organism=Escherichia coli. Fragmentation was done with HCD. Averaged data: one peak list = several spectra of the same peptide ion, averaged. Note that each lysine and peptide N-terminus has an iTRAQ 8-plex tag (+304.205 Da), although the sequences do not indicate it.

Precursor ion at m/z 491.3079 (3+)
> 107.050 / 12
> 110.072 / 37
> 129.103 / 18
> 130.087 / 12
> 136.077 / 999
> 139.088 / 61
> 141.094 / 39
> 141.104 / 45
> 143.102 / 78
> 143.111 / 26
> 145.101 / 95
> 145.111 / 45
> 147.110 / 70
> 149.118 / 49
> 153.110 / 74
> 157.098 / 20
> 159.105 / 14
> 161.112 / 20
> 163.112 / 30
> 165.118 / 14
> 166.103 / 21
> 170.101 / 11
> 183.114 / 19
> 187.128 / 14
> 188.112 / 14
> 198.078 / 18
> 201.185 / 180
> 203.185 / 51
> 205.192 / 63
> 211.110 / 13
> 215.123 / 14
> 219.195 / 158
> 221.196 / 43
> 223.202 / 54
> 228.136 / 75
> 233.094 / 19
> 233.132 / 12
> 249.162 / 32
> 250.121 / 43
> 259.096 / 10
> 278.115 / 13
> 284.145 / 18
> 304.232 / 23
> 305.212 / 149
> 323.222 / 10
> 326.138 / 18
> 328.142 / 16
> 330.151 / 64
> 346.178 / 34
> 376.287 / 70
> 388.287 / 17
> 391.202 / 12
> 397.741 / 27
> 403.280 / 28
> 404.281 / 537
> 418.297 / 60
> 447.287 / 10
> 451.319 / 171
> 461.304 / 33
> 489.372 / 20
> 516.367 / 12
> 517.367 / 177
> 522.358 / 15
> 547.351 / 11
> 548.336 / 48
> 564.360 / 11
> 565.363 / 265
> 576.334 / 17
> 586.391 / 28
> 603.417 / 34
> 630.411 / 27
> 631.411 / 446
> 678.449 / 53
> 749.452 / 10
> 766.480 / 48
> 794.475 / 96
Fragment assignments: 136.08 imm Y, 228.14 int(IN), 250.12 int(NY-CO), 278.12 int(NY), 305.21 whole tag, 376.29 a1, 391.20 int(INY), 404.28 b1, 451.32 y1, 489.37 a2, 517.37 b2, 547.35 y2-H2O, 548.34 y2-NH3, 565.36 y2, 603.42 a3, 631.41 b3, 678.45 y3, 766.48 a4, 794.48 b4
What it could be:
* VINYLNK (confidence 99%)
Molecular formula: C54[13C]14H114N16[15N]2O17
Backbone bonds with an ion: 6 of 6
Protein: Bacterioferritin (bfr, P0ABD3)
Location: 7-13
Protein's organism: Escherichia coli
Order taken from the database: none